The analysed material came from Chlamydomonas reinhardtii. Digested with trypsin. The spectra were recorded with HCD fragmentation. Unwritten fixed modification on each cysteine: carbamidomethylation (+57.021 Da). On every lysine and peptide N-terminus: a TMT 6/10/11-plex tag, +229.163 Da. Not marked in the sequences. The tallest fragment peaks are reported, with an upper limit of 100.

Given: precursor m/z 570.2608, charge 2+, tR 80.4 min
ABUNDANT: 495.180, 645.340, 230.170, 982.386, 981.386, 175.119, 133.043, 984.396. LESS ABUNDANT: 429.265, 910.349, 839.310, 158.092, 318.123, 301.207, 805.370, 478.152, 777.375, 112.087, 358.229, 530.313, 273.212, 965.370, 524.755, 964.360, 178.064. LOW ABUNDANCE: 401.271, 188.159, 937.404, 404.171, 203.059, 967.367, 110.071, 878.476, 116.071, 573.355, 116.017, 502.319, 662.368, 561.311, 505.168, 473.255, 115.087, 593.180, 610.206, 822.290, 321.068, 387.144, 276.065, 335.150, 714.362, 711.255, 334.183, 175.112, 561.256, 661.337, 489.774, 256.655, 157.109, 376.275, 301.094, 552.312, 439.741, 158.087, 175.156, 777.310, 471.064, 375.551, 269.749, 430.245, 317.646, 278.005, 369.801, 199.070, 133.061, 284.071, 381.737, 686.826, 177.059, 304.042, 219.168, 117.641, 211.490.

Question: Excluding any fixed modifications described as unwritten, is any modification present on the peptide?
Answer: No modifications to list.

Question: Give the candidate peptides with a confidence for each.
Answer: AGATDCCR
Reliability: high, 99%

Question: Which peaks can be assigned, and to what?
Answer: 112.087 -> imm(R-NH3), 133.043 -> imm(C(cam)), 157.109 -> y1-H2O, 158.092 -> y1-NH3, 175.119 -> y1, 230.170 -> cleaved tag, 273.212 -> a1, 276.065 -> int. DC, 301.207 -> b1, 318.123 -> y2-NH3, 321.068 -> int. CC, 335.150 -> y2, 358.229 -> b2, 401.271 -> a3, 429.265 -> b3, 478.152 -> y3-NH3, 495.180 -> y3, 502.319 -> a4, 530.313 -> b4, 561.256 -> prec-H2O 2+, 593.180 -> y4-NH3, 610.206 -> y4, 645.340 -> b5, 711.255 -> y5, 777.375 -> a6, 805.370 -> b6, 822.290 -> y7-NH3, 839.310 -> y7